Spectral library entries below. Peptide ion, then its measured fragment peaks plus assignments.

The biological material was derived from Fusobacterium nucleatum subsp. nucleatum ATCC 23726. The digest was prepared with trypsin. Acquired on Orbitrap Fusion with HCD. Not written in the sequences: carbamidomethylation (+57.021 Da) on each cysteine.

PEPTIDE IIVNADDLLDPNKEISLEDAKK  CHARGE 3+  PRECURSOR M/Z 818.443
199.181 -- 1000 [a2]
227.177 -- 589 [b2]
1371.757 -- 500 [y12]
1114.077 -- 295 [y20++]
187.145 -- 211
1064.544 -- 205 [y19++]
686.383 -- 198 [y12++]
790.437 -- 170 [y7]
346.246 -- 146 [y3]
1486.790 -- 145 [y13]
1007.529 -- 113 [y18++]
903.520 -- 111 [y8]
214.120 -- 110 [int VN]
416.146 -- 106 [int NADD]
1032.563 -- 104 [y9]
914.497 -- 91 [y16++]
275.209 -- 90 [y2]
529.233 -- 90
972.007 -- 85 [y17++]
461.276 -- 85 [y4]
1225.634 -- 83
1026.516 -- 81
857.465 -- 81
1097.555 -- 78
215.138 -- 76
1105.573 -- 76 [y20-NH3++]
856.984 -- 73 [y15++]
590.320 -- 67 [y5]
1599.862 -- 64 [y14]
515.216 -- 63
856.411 -- 63
628.300 -- 63
1056.036 -- 61 [y19-NH3++]
185.165 -- 60
186.088 -- 59 [int NA]
200.140 -- 58 [int AK]
1354.735 -- 56 [y12-NH3]
344.149 -- 55 [int DDL]
302.102 -- 55 [int ADD]
582.321 -- 55
Chance of being right: 0.99

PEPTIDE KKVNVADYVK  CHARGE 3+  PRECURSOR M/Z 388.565
129.102 -- 1000 [b2++]
147.113 -- 754 [y1]
136.076 -- 722 [imm. Y]
130.086 -- 465 [y1-NH3]
261.156 -- 439
143.118 -- 426
201.123 -- 387
173.438 -- 382
489.268 -- 354
175.119 -- 353
262.681 -- 350
127.050 -- 329
226.119 -- 291
251.103 -- 290
246.182 -- 257 [y2]
279.098 -- 234
350.136 -- 219 [int ADY]
254.169 -- 214
524.281 -- 214 [y4]
595.313 -- 179 [y5]
409.248 -- 172 [y3]
374.240 -- 169
120.080 -- 157
234.145 -- 156
229.120 -- 153
110.071 -- 151
244.130 -- 150
453.280 -- 143 [b4-NH3]
271.196 -- 134
204.633 -- 132
129.055 -- 126
147.065 -- 124
145.060 -- 120
209.092 -- 116
664.310 -- 114
141.102 -- 110
183.112 -- 105
602.352 -- 104
173.056 -- 102
214.122 -- 102
Chance of being right: 0.99

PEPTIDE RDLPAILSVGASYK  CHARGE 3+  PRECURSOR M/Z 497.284
553.311 -- 1000 [b5]
666.396 -- 789 [b6]
525.285 -- 534
711.371 -- 467 [y7]
638.401 -- 421 [a6]
624.337 -- 188 [y6]
824.452 -- 174 [y8]
397.209 -- 161 [y3]
136.076 -- 158 [imm. Y]
385.221 -- 146 [b3]
173.453 -- 130
310.176 -- 126 [y2]
848.502 -- 117 [b8-H2O]
668.359 -- 107
129.102 -- 99 [y1-H2O]
147.113 -- 97 [y1]
159.113 -- 92 [int SV-CO]
781.419 -- 70
779.468 -- 66
468.246 -- 65 [y4]
751.479 -- 63
193.098 -- 57
244.130 -- 56 [int SVG]
866.509 -- 56 [b8]
272.135 -- 48 [b2]
187.107 -- 47 [int SV]
183.112 -- 43 [int LS-H2O]
130.086 -- 43 [y1-NH3]
201.123 -- 43 [int LS]
894.512 -- 42
241.640 -- 41 [b4++]
693.357 -- 41 [y7-H2O]
216.098 -- 40 [int GAS]
806.433 -- 38 [y8-H2O]
297.155 -- 37
895.496 -- 34
777.431 -- 34
867.499 -- 33
425.207 -- 33
173.129 -- 29 [int LS-CO]
Chance of being right: 0.99

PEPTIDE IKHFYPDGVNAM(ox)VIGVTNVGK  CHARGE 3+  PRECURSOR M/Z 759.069
674.386 -- 1000 [y7]
787.469 -- 813 [y8]
201.123 -- 578 [int VT]
173.447 -- 452
886.534 -- 360 [y9]
518.296 -- 351 [y5]
173.128 -- 305 [int VT-CO]
621.818 -- 300 [b11++]
689.375 -- 293 [b5]
204.134 -- 256 [y2]
267.135 -- 237
586.295 -- 229 [b10++]
285.136 -- 226 [int HF]
923.451 -- 215
695.343 -- 207 [b12++]
417.247 -- 203 [y4]
303.203 -- 192 [y3]
617.356 -- 180 [y6]
1057.550 -- 180 [b9]
471.254 -- 177
958.469 -- 173 [b8]
695.833 -- 169
526.304 -- 162 [b4]
604.287 -- 159
1058.536 -- 155
448.205 -- 147
959.434 -- 147
219.079 -- 144 [int AM(ox)]
333.124 -- 138 [int NAM(ox)]
565.304 -- 132
901.446 -- 129 [b7]
372.193 -- 127
185.164 -- 123
1033.581 -- 123 [y10]
676.359 -- 122
576.297 -- 122 [int KHFY]
216.098 -- 121 [int TN]
663.343 -- 121
298.143 -- 121
231.124 -- 119
Chance of being right: 0.99

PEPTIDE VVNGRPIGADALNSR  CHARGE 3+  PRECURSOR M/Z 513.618
670.855 -- 1000 [y13++]
171.149 -- 474 [a2]
720.390 -- 312 [y14++]
505.277 -- 256
1013.534 -- 215 [y10]
560.318 -- 195 [y5]
262.152 -- 179 [y2]
193.097 -- 169
781.397 -- 132
199.144 -- 121 [b2]
662.346 -- 114 [y13-NH3++]
690.356 -- 109
328.174 -- 102 [int NGR]
613.836 -- 99 [y12++]
321.174 -- 98
733.289 -- 94
147.113 -- 83
261.156 -- 77
803.402 -- 76 [y8]
495.257 -- 75
359.171 -- 66 [y3-NH3]
715.281 -- 64
1080.546 -- 62
489.276 -- 59 [y4]
175.119 -- 59 [y1]
173.426 -- 59
716.273 -- 56
634.228 -- 55
676.345 -- 54
675.341 -- 53 [y6]
234.145 -- 52
376.194 -- 50 [y3]
173.465 -- 50
687.283 -- 48
852.429 -- 47
245.127 -- 47 [y2-NH3]
616.222 -- 43
711.867 -- 41
880.463 -- 40
789.420 -- 40
Chance of being right: 0.99

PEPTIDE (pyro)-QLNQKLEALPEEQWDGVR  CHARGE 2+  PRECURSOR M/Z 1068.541
1115.520 -- 1000 [y9]
331.211 -- 506 [y3]
1428.687 -- 375 [y12]
1541.771 -- 330 [y13]
1299.640 -- 315 [y11]
1228.605 -- 269 [y10]
708.409 -- 233 [b6]
339.168 -- 231 [b3]
356.195 -- 179 [int LNQ]
467.229 -- 176 [b4]
690.397 -- 143 [b6-H2O]
561.272 -- 126
691.391 -- 119 [b6-NH3]
243.110 -- 112 [int NQ]
889.423 -- 103 [y7]
760.382 -- 101 [y6]
837.451 -- 92 [b7]
578.298 -- 91 [b5-NH3]
175.119 -- 91 [y1]
240.136 -- 81
555.353 -- 75
173.432 -- 74
337.154 -- 73
450.205 -- 71 [b4-NH3]
1410.678 -- 65 [y12-H2O]
225.124 -- 62 [b2]
908.492 -- 56 [b8]
354.179 -- 56
632.318 -- 55 [y5]
890.445 -- 53
1669.847 -- 53 [y14]
1098.495 -- 52 [y9-NH3]
1021.574 -- 51 [b9]
1670.878 -- 50
239.151 -- 49
891.463 -- 49 [b8-NH3]
197.128 -- 47 [a2]
314.175 -- 47 [int LEA]
336.170 -- 40
595.327 -- 39 [b5]
Chance of being right: 0.99